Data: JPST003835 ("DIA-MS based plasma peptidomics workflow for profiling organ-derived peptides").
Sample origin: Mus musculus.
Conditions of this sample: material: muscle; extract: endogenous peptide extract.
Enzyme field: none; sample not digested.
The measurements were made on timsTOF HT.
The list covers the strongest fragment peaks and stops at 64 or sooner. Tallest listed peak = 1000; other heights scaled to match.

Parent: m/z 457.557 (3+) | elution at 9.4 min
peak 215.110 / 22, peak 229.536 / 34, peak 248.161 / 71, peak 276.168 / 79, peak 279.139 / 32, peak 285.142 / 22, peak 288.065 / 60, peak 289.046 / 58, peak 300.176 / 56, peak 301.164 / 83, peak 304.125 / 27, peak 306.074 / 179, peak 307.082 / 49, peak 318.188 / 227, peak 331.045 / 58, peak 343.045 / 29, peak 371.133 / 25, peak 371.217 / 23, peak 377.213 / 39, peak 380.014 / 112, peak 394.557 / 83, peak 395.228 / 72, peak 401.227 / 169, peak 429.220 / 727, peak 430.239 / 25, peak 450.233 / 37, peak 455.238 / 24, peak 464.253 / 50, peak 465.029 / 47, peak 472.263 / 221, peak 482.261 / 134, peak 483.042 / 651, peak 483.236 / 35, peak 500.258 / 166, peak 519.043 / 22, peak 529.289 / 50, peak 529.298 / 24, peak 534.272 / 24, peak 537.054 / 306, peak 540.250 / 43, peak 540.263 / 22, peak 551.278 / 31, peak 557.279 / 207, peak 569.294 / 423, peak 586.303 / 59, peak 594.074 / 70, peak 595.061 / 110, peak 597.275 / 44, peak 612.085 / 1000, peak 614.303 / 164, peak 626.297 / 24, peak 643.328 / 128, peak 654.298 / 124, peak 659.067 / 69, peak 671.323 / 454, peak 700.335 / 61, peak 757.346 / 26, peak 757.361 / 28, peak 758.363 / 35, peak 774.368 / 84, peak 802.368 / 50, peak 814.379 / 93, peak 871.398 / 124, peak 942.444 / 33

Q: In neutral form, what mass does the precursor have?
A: A neutral mass of 1369.649 Da follows from (m/z − 1.00728) × 3.

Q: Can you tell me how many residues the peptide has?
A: Its length is 14 residues.

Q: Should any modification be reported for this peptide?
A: No modification to report.

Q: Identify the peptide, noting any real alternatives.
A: RGSQAGGGMSSFKT
Certainty: 99%
Other possibilities: nothing close

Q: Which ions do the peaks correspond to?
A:
b4^2: 215.110
y2: 248.161
b6^2: 279.139
b3: 301.164
y3-H2O: 377.213
y3: 395.228
a4: 401.227
b4: 429.220
int SSFK: 450.233
y4-H2O: 464.253
a5: 472.263
y4: 482.261
b5-NH3: 483.236
b5: 500.258
b6-NH3: 540.250
y5-H2O: 551.278
b6: 557.279
y5: 569.294
a7: 586.303
b7-NH3: 597.275
b7: 614.303
b13^2: 626.297
a8: 643.328
b8-NH3: 654.298
b8: 671.323
y6: 700.335
y7: 757.361
a9: 774.368
b9: 802.368
y8: 814.379
y9: 871.398
y10: 942.444